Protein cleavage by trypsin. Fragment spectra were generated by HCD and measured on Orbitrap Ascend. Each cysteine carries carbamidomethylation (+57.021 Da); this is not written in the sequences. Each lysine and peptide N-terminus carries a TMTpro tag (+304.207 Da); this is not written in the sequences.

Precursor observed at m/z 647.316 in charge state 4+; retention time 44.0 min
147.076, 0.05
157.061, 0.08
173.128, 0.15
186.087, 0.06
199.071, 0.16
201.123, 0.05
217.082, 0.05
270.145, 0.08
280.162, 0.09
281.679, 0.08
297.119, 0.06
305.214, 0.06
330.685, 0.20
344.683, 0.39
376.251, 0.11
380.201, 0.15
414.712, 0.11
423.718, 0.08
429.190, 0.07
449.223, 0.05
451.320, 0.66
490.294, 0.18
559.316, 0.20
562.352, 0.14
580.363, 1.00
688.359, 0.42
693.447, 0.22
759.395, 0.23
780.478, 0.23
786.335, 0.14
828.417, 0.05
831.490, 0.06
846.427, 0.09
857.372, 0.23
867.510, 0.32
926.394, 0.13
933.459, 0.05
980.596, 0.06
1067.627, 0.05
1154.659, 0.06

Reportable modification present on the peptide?
Yes, specifically phosphorylation on S3.

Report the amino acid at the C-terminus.
Lysine, K.

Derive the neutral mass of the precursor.
Subtract 1.00728 from the m/z and multiply the result by 4: 2585.235 Da.

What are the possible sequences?
ANS(ph)EASSSEGQSSLSSLEK [confident, 99%]

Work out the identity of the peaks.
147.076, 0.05 [n/a]
157.061, 0.08 [n/a]
173.128, 0.15 [internal-SL-CO]
186.087, 0.06 [internal-GQ]
199.071, 0.16 [internal-SE-H2O]
201.123, 0.05 [internal-SL]
217.082, 0.05 [internal-SE]
270.145, 0.08 [n/a]
280.162, 0.09 [n/a]
281.679, 0.08 [y2-H2O++]
297.119, 0.06 [n/a]
305.214, 0.06 [whole tag]
330.685, 0.20 [n/a]
344.683, 0.39 [n/a]
376.251, 0.11 [b1]
380.201, 0.15 [n/a]
414.712, 0.11 [n/a]
423.718, 0.08 [n/a]
429.190, 0.07 [n/a]
449.223, 0.05 [n/a]
451.320, 0.66 [y1]
490.294, 0.18 [b2]
559.316, 0.20 [b3-H3PO4]
562.352, 0.14 [y2-H2O]
580.363, 1.00 [y2]
688.359, 0.42 [b4-H3PO4]
693.447, 0.22 [y3]
759.395, 0.23 [b5-H3PO4]
780.478, 0.23 [y4]
786.335, 0.14 [b4]
828.417, 0.05 [n/a]
831.490, 0.06 [n/a]
846.427, 0.09 [b6-H3PO4]
857.372, 0.23 [b5]
867.510, 0.32 [y5]
926.394, 0.13 [b6-H2O]
933.459, 0.05 [b7-H3PO4]
980.596, 0.06 [y6]
1067.627, 0.05 [y7]
1154.659, 0.06 [y8]

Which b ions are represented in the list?
b1, b2, b4 and b5.

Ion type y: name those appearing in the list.
y1, y2, y3, y4, y5, y6, y7 and y8.

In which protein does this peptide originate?
Transcription factor Gibbin (AHDC1, Q5TGY3), residues 1185 to 1203.

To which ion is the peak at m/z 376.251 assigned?
mz=376.251; ion=b1; description=the first residue (A), charge 1+